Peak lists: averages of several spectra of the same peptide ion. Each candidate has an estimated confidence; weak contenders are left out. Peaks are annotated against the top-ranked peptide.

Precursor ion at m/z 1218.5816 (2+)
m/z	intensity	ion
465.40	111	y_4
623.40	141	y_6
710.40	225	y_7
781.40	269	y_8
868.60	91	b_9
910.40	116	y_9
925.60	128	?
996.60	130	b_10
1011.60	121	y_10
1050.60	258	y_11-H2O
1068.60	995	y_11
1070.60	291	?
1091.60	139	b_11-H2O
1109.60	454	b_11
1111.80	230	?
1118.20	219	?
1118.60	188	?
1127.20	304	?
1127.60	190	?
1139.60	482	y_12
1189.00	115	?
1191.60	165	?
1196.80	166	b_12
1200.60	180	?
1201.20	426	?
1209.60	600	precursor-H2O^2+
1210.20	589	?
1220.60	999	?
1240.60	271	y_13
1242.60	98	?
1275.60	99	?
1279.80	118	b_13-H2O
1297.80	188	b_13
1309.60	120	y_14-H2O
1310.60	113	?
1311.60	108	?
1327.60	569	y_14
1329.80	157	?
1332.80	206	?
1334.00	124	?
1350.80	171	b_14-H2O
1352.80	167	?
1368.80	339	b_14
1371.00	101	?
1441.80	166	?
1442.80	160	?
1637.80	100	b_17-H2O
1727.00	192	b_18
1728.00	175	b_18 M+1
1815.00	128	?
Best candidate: AIPAADLSEQISTAGTEASGTGNM[Oxidation]K - 0.99
Monoisotopic mass: 2435.1486 Da
Matched intensity: 54%
Residues the ladder does not order: A1-E9, G20-T21, G22-K25

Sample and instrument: Taxon: Danio rerio. The data were collected using CID fragmentation. Low-resolution MS/MS; allow 0.5 m/z on fragment masses.